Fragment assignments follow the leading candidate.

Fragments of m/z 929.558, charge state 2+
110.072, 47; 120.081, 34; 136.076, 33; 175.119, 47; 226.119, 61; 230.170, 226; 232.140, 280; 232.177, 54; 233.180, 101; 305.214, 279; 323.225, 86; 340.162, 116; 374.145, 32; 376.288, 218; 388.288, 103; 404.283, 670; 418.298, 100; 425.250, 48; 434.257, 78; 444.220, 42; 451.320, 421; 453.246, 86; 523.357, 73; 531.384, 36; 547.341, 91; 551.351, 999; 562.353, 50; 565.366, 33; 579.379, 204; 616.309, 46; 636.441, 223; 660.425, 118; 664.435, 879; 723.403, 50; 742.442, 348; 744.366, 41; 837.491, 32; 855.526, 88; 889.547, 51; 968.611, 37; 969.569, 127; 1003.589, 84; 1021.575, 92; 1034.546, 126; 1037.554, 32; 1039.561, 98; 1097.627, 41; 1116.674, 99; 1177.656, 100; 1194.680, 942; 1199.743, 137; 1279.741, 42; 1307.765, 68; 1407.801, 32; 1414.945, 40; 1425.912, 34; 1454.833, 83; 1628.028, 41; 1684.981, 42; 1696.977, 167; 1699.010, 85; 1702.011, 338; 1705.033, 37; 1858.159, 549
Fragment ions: imm F at 120.081 | imm Y at 136.076 | internal PQ at 226.119 | tag ion at 305.214 | internal PQN at 340.162 | a(1) at 376.288 | b(1) at 404.283 | y(1) at 451.320 | internal IPQN at 453.246 | a(2) at 523.357 | b(2) at 551.351 | y(2)-NH3 at 562.353 | y(2) at 579.379 | internal PQNIY at 616.309 | a(3) at 636.441 | b(3) at 664.435 | y(3) at 742.442 | internal PQNIYQ at 744.366 | y(4) at 855.526 | b(5) at 889.547 | y(5) at 969.569 | b(6) at 1003.589 | y(6) at 1097.627 | b(7) at 1116.674 | y(7)-NH3 at 1177.656 | y(7) at 1194.680 | b(8) at 1279.741 | y(8) at 1307.765 | b(9) at 1407.801 | y(9) at 1454.833
ID: [TMTpro]-VFIPQNIYQK[TMTpro] (0.99)
Elemental formula: C76[13C]14H142N16[15N]4O21 | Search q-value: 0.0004 | Source protein: Evolutionarily conserved signaling intermediate in Toll pathway, mitochondrial (ECSIT, A0A9F5MW72) | Position in protein: 144-153 | Taxon: Python bivittatus | Precursor neutral mass: 1857.101 Da

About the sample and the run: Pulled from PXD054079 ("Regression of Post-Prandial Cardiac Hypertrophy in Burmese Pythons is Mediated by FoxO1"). The sample derives from Python bivittatus. The sample: material: heart ventricle tissue; mixed: pooled feeding timepoints (TMT multiplex). Proteins were digested with trypsin. The peptides were measured on Q Exactive HF-X. Peaks come from MaxQuant's processed lists, in which most multiply charged fragments are given as 1+.